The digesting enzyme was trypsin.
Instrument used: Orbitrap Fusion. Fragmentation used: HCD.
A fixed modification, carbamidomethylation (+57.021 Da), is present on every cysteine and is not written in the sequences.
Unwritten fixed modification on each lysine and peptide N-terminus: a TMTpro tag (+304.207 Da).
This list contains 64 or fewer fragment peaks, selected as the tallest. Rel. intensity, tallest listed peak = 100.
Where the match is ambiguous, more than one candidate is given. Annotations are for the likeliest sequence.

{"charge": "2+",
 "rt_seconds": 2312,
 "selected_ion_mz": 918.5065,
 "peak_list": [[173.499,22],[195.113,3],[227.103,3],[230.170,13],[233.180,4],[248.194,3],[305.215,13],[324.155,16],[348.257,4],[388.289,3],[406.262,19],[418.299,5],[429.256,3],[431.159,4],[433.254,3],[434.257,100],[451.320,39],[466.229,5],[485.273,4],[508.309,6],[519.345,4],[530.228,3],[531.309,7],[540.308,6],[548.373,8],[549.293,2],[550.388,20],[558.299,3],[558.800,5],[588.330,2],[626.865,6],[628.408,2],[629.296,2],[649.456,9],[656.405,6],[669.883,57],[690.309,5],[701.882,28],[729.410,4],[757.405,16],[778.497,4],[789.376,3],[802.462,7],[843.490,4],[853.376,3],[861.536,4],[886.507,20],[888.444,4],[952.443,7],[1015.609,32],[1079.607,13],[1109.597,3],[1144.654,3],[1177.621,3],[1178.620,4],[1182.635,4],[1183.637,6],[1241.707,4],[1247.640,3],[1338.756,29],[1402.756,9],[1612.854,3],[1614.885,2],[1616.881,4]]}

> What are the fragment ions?
195.11 is int PP, 227.10 is int PE, 305.22 is whole tag, 324.16 is int PPE, 406.26 is a1, 431.16 is int EPGM[Oxidation], 434.26 is b1, 451.32 is y1, 508.31 is y7-CH4SO^2+, 530.23 is int PGM[Oxidation]EV, 531.31 is b2, 540.31 is y7^2+, 550.39 is y2, 629.30 is int PGM[Oxidation]EVV, 649.46 is y3, 669.88 is y10-CH4SO^2+, 701.88 is y10^2+, 729.41 is a4, 757.41 is b4, 778.50 is y4, 861.54 is y5-CH4SO, 886.51 is parent-CH4SO^2+, 1015.61 is y7-CH4SO, 1079.61 is y7, 1144.65 is y8-CH4SO, 1241.71 is y9-CH4SO, 1338.76 is y10-CH4SO, 1402.76 is y10

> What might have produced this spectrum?
#1 EPPEPGM[Oxidation]EVVK	very strong

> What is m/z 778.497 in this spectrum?
m/z 778.497 represents y4, namely the last 4 residues (EVVK), charge 1+.

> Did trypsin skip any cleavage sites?
No, none.